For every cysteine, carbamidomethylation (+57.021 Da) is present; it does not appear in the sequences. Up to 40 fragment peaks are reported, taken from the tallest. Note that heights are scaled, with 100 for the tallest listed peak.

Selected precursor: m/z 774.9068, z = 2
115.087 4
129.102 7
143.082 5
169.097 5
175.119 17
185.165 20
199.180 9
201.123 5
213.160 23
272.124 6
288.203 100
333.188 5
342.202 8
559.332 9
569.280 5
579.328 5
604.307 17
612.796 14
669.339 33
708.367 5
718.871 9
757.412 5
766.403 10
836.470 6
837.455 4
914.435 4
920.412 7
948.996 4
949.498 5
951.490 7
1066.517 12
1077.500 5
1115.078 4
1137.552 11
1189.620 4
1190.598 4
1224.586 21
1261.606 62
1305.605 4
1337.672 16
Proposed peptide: LIDLYEQDRDIR (90%)
Formula: C67H109N19O23 | Backbone bonds with an ion: 4 of 11
Peak labels:
115.087 4 unassigned
129.102 7 unassigned
143.082 5 unassigned
169.097 5 unassigned
175.119 17 y1
185.165 20 unassigned
199.180 9 a2
201.123 5 unassigned
213.160 23 unassigned
272.124 6 unassigned
288.203 100 y2
333.188 5 unassigned
342.202 8 b3
559.332 9 y4
569.280 5 unassigned
579.328 5 unassigned
604.307 17 y9 2+
612.796 14 unassigned
669.339 33 unassigned
708.367 5 unassigned
718.871 9 unassigned
757.412 5 unassigned
766.403 10 unassigned
836.470 6 unassigned
837.455 4 unassigned
914.435 4 y7-NH3
920.412 7 unassigned
948.996 4 unassigned
949.498 5 unassigned
951.490 7 unassigned
1066.517 12 unassigned
1077.500 5 y8-NH3
1115.078 4 unassigned
1137.552 11 unassigned
1189.620 4 unassigned
1190.598 4 unassigned
1224.586 21 unassigned
1261.606 62 b10
1305.605 4 y10-NH3
1337.672 16 unassigned
Probable second peptide in the scan: LVLSADDKEFVGTR (2+, m/z 775.41): 213.160 = b2; 333.188 = y3; 579.328 = y5; 708.367 = y6; 951.490 = y8; 1066.517 = y9; 1137.552 = y10; 1224.586 = y11; 1337.672 = y12

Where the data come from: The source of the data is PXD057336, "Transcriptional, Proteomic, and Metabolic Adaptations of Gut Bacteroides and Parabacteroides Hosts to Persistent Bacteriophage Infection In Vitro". The proteins were cleaved with trypsin. Run on Orbitrap Exploris 480, fragmented with HCD.